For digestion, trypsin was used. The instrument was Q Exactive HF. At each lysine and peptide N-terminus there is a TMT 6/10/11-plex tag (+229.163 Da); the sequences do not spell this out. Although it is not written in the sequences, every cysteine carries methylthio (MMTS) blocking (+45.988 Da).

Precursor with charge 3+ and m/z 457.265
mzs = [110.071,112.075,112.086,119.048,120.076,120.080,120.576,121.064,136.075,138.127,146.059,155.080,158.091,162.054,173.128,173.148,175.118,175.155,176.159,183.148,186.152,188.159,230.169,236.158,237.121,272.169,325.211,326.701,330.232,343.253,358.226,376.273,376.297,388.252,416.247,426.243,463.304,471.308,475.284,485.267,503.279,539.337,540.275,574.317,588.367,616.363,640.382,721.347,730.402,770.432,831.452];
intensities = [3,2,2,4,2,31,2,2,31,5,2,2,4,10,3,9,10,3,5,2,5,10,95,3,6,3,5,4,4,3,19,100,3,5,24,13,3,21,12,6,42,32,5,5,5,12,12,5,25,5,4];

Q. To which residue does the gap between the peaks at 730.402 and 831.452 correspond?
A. Gap of 101.050 observed, consistent with residue mass 101.048 for threonine (T).

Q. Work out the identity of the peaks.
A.
ion	m/z
imm Y	136.075
tag ion	230.169
y1	376.273
a1	388.252
b1	416.247
a2	475.284
b2-H2O	485.267
b2	503.279
y2	539.337
a3	588.367
b3	616.363
y3	640.382
b4	730.402
b5	831.452

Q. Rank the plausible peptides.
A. WSLNTYK
Reliability: 99%

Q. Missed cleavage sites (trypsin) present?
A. It has none.

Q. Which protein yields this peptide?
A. Arfaptin-1 (Arfip1, G5E8V9, Mus musculus), residues 131 to 137; it is shared, with other genes numbering 2.